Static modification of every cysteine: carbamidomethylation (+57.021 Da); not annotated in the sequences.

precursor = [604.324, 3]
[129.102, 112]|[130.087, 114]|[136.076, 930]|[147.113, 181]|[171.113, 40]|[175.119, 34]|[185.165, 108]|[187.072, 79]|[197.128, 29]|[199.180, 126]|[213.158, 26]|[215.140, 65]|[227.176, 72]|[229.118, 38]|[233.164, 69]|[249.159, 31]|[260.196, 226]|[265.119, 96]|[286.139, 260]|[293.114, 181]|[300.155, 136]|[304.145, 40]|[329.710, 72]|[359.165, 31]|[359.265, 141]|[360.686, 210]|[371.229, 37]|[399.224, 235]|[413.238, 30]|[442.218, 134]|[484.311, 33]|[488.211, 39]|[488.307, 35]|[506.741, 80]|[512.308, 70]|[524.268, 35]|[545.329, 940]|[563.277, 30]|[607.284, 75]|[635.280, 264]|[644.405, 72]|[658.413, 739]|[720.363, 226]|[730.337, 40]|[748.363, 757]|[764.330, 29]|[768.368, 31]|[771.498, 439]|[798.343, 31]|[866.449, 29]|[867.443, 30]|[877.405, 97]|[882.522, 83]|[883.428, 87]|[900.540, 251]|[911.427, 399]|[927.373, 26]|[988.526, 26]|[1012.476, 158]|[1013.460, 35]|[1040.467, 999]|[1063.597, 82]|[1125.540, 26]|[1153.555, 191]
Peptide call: SDREFLYEILGEVIK [confident, 99%]
PTMs: none
Molecular formula: C83H131N19O26
Precursor neutral mass: 1809.950 Da
Order taken from the database: S1-R3
Ion assignments:
[129.102, 112] y1-H2O+|[130.087, 114] y1-NH3+|[136.076, 930] imm. Y|[147.113, 181] y1+|[171.113, 40] int(LG)|[175.119, 34] n/a|[185.165, 108] int(VI-CO)|[187.072, 79] int(GE)|[197.128, 29] n/a|[199.180, 126] int(IL-CO)|[213.158, 26] int(VI)|[215.140, 65] n/a|[227.176, 72] int(IL)|[229.118, 38] int(EV)|[233.164, 69] n/a|[249.159, 31] n/a|[260.196, 226] y2+|[265.119, 96] int(YE-CO)|[286.139, 260] int(GEV)|[293.114, 181] int(YE)|[300.155, 136] int(LGE)|[304.145, 40] n/a|[329.710, 72] y6++|[359.165, 31] b3+|[359.265, 141] y3+|[360.686, 210] n/a|[371.229, 37] n/a|[399.224, 235] int(LGEV)|[413.238, 30] int(EILG)|[442.218, 134] n/a|[484.311, 33] n/a|[488.211, 39] b4+|[488.307, 35] y4+|[506.741, 80] n/a|[512.308, 70] n/a|[524.268, 35] n/a|[545.329, 940] y5+|[563.277, 30] n/a|[607.284, 75] a5+|[635.280, 264] b5+|[644.405, 72] n/a|[658.413, 739] y6+|[720.363, 226] a6+|[730.337, 40] n/a|[748.363, 757] b6+|[764.330, 29] n/a|[768.368, 31] n/a|[771.498, 439] y7+|[798.343, 31] n/a|[866.449, 29] n/a|[867.443, 30] n/a|[877.405, 97] n/a|[882.522, 83] y8-H2O+|[883.428, 87] a7+|[900.540, 251] y8+|[911.427, 399] b7+|[927.373, 26] n/a|[988.526, 26] n/a|[1012.476, 158] a8+|[1013.460, 35] n/a|[1040.467, 999] b8+|[1063.597, 82] y9+|[1125.540, 26] n/a|[1153.555, 191] b9+

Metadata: Enzymatic digestion was performed using trypsin. Instrument used: Q Exactive HF.